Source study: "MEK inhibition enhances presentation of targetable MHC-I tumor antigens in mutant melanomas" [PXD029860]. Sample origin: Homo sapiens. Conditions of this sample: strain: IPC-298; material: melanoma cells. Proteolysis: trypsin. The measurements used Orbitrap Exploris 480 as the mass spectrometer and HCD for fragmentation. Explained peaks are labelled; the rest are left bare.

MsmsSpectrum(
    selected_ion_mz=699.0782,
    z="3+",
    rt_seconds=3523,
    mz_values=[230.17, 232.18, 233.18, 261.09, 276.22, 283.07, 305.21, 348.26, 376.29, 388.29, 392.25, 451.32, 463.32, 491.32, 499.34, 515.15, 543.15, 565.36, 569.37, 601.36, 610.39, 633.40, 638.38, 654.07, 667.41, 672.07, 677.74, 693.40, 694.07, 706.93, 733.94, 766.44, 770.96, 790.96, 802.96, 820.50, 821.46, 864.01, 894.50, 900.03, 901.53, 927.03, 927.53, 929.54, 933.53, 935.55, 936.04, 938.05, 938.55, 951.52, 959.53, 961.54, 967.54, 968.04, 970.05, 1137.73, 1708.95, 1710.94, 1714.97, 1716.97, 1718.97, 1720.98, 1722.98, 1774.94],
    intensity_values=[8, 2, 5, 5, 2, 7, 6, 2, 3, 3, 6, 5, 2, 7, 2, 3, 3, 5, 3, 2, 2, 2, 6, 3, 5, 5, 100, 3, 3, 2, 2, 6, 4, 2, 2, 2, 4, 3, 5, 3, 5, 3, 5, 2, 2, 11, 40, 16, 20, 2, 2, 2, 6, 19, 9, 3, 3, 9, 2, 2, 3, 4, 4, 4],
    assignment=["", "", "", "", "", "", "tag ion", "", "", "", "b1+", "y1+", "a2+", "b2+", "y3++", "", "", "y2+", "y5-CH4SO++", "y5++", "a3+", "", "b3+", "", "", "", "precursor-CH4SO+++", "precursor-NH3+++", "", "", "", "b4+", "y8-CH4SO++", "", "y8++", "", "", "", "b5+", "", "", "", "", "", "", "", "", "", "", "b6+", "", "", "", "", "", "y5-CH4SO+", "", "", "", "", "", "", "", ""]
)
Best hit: [TMTpro]-SVFQQGM[Oxidation]K[TMTpro]NK[TMTpro]
Confidence: 0.90
PTMs: a TMTpro tag on the N-terminus, oxidation on M7, a TMTpro tag on K8 and a TMTpro tag on K10
Precursor error: +2.4 ppm
Matched intensity: 40%
Bonds covered: 9 of 9
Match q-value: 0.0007